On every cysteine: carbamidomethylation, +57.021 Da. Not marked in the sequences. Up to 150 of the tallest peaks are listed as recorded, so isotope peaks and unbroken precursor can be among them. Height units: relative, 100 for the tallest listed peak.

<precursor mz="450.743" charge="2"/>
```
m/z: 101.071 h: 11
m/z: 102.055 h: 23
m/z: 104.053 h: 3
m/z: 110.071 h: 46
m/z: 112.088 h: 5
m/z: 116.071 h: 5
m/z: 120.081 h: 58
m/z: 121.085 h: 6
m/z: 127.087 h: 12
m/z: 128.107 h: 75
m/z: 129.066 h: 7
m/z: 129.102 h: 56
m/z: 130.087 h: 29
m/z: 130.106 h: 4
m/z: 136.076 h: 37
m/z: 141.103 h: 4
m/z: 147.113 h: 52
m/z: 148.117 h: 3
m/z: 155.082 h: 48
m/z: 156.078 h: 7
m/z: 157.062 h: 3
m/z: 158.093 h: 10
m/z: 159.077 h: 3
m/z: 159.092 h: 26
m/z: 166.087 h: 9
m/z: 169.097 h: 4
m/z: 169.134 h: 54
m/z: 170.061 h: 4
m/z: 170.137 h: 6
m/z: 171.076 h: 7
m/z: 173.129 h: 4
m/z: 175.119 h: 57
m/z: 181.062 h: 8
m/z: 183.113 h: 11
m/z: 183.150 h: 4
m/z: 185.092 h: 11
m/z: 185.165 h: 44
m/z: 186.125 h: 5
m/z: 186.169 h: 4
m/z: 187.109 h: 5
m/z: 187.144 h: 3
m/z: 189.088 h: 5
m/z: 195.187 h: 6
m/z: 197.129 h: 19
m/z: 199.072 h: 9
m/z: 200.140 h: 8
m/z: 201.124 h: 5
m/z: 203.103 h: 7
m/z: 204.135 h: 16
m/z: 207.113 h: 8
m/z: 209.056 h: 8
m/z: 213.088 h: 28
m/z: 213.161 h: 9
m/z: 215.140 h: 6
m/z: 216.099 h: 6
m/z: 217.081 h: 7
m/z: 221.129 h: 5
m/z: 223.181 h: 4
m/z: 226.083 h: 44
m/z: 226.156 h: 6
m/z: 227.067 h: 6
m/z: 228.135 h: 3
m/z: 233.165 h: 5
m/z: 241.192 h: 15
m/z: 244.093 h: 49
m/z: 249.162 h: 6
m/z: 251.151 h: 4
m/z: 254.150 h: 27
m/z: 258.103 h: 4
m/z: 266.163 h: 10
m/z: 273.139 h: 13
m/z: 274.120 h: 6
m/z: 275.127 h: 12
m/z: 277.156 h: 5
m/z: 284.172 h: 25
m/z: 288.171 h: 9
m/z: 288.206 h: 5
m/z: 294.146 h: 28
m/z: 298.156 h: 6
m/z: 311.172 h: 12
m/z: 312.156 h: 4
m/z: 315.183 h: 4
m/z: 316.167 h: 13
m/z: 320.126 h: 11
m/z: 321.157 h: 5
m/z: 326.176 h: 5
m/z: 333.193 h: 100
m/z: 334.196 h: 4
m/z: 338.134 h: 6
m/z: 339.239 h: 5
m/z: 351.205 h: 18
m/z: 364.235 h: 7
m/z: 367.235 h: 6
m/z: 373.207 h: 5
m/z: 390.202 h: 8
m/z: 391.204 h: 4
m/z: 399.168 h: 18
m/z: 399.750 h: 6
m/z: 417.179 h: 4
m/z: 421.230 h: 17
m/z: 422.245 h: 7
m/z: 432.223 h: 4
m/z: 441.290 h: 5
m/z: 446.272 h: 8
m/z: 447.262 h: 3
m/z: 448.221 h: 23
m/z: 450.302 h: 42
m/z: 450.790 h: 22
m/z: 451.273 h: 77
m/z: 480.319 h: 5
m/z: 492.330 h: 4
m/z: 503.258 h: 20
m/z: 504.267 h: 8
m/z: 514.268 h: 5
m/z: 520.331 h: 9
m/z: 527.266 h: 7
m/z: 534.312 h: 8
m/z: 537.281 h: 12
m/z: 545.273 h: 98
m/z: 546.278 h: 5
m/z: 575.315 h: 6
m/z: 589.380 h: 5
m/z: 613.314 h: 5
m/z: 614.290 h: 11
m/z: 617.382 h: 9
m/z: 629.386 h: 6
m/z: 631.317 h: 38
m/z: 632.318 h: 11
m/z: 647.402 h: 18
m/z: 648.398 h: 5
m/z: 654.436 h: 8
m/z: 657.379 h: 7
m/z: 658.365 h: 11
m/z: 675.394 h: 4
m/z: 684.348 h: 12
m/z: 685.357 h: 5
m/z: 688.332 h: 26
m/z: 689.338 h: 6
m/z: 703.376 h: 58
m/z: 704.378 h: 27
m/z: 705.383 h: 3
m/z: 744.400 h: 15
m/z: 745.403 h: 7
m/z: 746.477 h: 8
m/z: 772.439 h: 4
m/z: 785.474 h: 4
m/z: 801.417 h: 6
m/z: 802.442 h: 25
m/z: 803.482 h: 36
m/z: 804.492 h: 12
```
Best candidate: VISSYFGK (probable, 90%)
Modified residues: none | Chemical formula: C43H65N9O12 | Explained intensity: 22% | Bond coverage: 6 of 7 | Precursor neutral mass: 899.471 Da | Order taken from the database: none
Ion assignments:
120.081,imm F
121.085,imm F iso1
129.102,y1-H2O
130.087,y1-NH3
130.106,y1-H2O iso1
136.076,imm Y
147.113,y1
148.117,y1 iso1
185.165,a2
186.125,y2-H2O
186.169,a2 iso1
187.109,y2-NH3
204.135,y2
213.161,b2
333.193,y3-H2O
334.196,y3-H2O iso1
351.205,y3
514.268,y4
688.332,y6
689.338,y6 iso1
801.417,y7

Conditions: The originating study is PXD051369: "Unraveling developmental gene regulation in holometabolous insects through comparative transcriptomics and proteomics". The material is from Bombyx mori. The sample: material: whole animal; time: pupa, day 3 post-pupation; stage: pupa. Digestion was done with trypsin. Spectra were recorded on Orbitrap Exploris 480 using HCD fragmentation.